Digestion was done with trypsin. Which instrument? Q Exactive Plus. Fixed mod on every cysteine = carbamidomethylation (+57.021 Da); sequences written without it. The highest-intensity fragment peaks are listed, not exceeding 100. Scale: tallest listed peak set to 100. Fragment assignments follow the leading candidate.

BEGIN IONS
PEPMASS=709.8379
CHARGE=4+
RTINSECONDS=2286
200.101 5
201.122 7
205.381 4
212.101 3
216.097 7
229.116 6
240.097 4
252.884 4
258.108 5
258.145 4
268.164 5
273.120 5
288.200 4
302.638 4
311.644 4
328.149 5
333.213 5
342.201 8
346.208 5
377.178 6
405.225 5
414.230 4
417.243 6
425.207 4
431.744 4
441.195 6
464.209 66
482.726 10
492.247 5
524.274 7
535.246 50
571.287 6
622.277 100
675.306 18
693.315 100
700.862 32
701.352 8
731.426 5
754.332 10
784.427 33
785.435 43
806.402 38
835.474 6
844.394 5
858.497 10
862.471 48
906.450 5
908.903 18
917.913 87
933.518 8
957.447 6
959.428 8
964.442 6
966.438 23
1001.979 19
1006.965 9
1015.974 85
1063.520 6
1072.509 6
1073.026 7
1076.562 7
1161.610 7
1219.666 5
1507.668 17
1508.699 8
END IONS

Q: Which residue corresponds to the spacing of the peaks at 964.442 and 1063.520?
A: The gap amounts to 99.078; the matching residue is valine (V) at residue mass 99.068.

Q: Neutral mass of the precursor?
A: Neutral mass: 2835.322 Da; formula: (m/z − 1.00728) × 4.

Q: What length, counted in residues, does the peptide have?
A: The peptide has 27 residues.

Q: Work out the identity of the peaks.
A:
268.164,b(3)
273.120,y(2)-NH3
302.638,y(6)-H2O++
311.644,y(6)++
328.149,internal-PTE
377.178,y(3)
405.225,b(4)
425.207,b(9)++
464.209,y(4)
482.726,b(10)++
535.246,y(5)
622.277,y(6)
675.306,y(7)-H2O
693.315,y(7)
754.332,b(14)++
806.402,y(8)
844.394,b(16)-H2O++
908.903,b(17)-H2O++
917.913,b(17)++
957.447,b(18)-H2O++
964.442,b(10)
966.438,b(18)++
1006.965,b(19)-H2O++
1015.974,b(19)++
1063.520,b(11)
1072.509,b(20)++
1507.668,b(14)

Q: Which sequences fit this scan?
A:
1. LPGHSGSVNDVCFHPTEPVIASASSDR (99%)

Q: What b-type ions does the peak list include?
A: b3, b4, b9, b10, b11, b14, b17, b18, b19 and b20.

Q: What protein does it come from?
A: U5 snRNP-specific protein (TGGT1_310860, S7W8Z8), residues 333 to 359.

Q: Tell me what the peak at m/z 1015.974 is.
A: The signal at m/z 1015.974 is annotated b(19)++: the first 19 residues (LPGHSGSVNDVCFHPTEPV), charge 2+.

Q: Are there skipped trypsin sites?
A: No missed sites.